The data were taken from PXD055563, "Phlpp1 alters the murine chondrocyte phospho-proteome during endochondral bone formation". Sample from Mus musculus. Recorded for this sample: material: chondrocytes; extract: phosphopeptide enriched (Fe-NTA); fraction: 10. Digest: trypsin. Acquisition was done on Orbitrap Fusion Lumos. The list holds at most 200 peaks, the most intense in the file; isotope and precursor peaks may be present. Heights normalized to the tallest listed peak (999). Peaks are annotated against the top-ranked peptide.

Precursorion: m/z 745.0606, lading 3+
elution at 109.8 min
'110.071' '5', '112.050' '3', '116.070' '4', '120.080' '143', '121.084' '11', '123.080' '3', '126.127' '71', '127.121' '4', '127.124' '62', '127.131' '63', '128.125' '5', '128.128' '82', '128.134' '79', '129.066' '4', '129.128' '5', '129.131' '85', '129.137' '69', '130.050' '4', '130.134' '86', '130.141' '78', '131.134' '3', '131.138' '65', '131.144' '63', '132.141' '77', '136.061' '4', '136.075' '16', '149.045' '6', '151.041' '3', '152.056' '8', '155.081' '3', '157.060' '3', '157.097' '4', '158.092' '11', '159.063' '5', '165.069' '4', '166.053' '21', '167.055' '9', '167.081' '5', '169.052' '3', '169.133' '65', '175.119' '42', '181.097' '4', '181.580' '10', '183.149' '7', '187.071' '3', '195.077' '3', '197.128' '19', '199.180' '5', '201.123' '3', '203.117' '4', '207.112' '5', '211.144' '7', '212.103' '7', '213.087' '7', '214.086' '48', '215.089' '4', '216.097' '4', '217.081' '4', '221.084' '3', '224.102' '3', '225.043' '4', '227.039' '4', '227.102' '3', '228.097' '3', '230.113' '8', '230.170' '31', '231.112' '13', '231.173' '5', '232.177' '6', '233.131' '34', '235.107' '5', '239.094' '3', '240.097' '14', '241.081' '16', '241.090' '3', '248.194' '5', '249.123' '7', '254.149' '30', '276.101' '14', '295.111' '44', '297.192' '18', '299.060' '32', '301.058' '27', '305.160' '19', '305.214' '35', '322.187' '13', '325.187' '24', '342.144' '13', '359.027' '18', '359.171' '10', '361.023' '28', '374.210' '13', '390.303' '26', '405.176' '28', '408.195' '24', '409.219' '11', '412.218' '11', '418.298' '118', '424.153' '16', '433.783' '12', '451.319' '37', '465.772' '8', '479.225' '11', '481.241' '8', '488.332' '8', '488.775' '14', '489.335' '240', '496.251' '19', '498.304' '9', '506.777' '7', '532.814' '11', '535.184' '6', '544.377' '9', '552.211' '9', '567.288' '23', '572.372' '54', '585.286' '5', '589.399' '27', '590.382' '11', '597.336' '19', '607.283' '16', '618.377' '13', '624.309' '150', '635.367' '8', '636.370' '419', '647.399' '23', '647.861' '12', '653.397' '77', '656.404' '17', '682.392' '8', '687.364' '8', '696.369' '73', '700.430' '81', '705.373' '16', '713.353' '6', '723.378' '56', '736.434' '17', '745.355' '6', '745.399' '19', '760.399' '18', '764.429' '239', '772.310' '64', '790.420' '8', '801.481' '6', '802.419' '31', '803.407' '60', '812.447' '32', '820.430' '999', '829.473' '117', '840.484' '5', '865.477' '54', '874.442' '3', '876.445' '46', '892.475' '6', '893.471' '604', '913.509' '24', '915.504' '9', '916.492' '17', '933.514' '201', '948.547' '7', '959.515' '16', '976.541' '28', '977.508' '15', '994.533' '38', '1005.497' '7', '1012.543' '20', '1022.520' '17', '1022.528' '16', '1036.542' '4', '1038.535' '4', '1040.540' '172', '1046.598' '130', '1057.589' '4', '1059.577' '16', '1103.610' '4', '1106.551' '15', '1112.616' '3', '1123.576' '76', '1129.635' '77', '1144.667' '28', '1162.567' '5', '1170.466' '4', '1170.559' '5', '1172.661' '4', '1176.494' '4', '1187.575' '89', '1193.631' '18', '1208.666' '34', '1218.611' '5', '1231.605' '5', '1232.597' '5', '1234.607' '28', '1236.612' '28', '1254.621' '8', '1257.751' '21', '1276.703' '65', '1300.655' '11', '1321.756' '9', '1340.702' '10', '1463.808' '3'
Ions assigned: imm F (120.080); imm F 13C (121.084); reporter (126.127); reporter (127.121); reporter (127.124); reporter (127.131); reporter (128.125); reporter (128.128); reporter (128.134); int. GA (129.066); reporter (129.128); reporter (129.131); reporter (129.137); reporter (130.134); reporter (130.141); reporter (131.134); reporter (131.138); reporter (131.144); reporter (132.141); int. VG (157.097); y(1)-NH3+ (158.092); int. PV-CO (169.133); y(1)+ (175.119); int. LP-CO (183.149); int. PV (197.128); int. SF-CO (207.112); int. LP (211.144); int. GAS (216.097); int. SF (235.107); int. PVG (254.149); int. M[Oxidation]Q (276.101); int. FM[Oxidation] (295.111); y(2)-NH3+ (305.160); intact tag (305.214); y(2)+ (322.187); int. PVGA (325.187); int. M[Oxidation]IL (374.210); a(1)+ (390.303); int. QEF (405.176); int. FM[Oxidation]I (408.195); y(3)+ (409.219); int. PVGAS (412.218); b(1)+ (418.298); int. EFM[Oxidation] (424.153); y(4)-NH3+ (479.225); b(2)+ (489.335); y(4)+ (496.251); int. M[Oxidation]QEF (552.211); y(5)+ (567.288); b(3)-CH4SO+ (572.372); y(6)-NH3+ (607.283); y(6)+ (624.309); b(3)+ (636.370); b(4)-CH4SO+ (700.430); y(7)-H2O+ (705.373); y(7)+ (723.378); a(4)+ (736.434); b(4)+ (764.429); y(8)-H2O+ (802.419); y(8)-NH3+ (803.407); y(8)+ (820.430); b(5)-CH4SO+ (829.473); a(5)+ (865.477); b(5)-NH3+ (876.445); b(5)+ (893.471); y(9)-H2O+ (915.504); y(9)-NH3+ (916.492); y(9)+ (933.514); b(6)-CH4SO+ (976.541); a(6)+ (1012.543); b(6)-H2O+ (1022.528); b(6)+ (1040.540); y(10)+ (1046.598); b(7)-CH4SO+ (1123.576); y(11)-CH4SO+ (1129.635); b(7)+ (1187.575); y(11)+ (1193.631); y(12)-CH4SO+ (1276.703); b(8)+ (1300.655); y(12)+ (1340.702)
Likeliest peptide: [TMTpro]-LAM[Oxidation]QEFM[Oxidation]ILPVGASSFR (confident)
Chemical formula: C94[13C]7H162N22[15N]2O28S2 | Calculated monoisotopic mass: 2232.1607 Da | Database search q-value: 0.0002 | Observed mass: 2232.160 Da